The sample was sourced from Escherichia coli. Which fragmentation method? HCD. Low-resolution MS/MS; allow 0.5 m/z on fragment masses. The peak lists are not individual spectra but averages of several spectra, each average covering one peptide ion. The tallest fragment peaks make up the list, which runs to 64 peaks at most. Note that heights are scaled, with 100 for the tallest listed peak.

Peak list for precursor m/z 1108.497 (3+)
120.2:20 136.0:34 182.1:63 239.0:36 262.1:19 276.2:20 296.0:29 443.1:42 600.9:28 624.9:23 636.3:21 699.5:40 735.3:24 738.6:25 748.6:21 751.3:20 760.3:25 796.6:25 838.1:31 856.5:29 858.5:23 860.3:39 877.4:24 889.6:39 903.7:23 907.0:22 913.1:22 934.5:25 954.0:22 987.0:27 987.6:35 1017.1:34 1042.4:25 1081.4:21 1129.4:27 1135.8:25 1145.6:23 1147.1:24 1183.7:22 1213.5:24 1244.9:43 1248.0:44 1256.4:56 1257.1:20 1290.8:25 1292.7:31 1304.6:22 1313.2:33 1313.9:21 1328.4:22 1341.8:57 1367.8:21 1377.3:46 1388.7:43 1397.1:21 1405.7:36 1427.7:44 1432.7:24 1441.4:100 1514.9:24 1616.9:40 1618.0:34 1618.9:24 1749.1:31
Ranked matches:
1) LGWSQYHDTGFINNN(+0.98)GPTHENQLGAGAFGGY (medium)
2) LGWSQYHDTGFINNNGPTHEN(+0.98)QLGAGAFGGY (very low)
3) LGWSQYHDTGFINN(+0.98)NGPTHENQLGAGAFGGY (very low)
4) LGWSQYHDTGFIN(+0.98)NNGPTHENQLGAGAFGGY (very low)
The peaks do not settle the modification site.
From protein: Outer membrane protein A (ompA, P0A910) | Position in protein: 34-64
Peak identities (top candidate): 120.2: F immonium, 136.0: Y immonium, 182.1: y1, 239.0: y2, 296.0: y3, 443.1: y4, 699.5: y8, 735.3: b6, 760.3: y15^2 or b13^2, 903.7: b16^2, 987.6: b8, 1135.8: b20^2, 1145.6: b10, 1183.7: y12, 1256.4: b22^2, 1292.7: b11, 1304.6: b23-H2O^2 or b23-NH3^2, 1313.2: b23^2, 1341.8: b24^2, 1367.8: y26-H2O^2, 1388.7: b12-NH3, 1397.1: b26-H2O^2 or b26-NH3^2, 1405.7: b12 or b26^2, 1441.4: b27^2, 1514.9: b28^2, 1616.9: b14-NH3, 1618.0: b14-NH3 iso1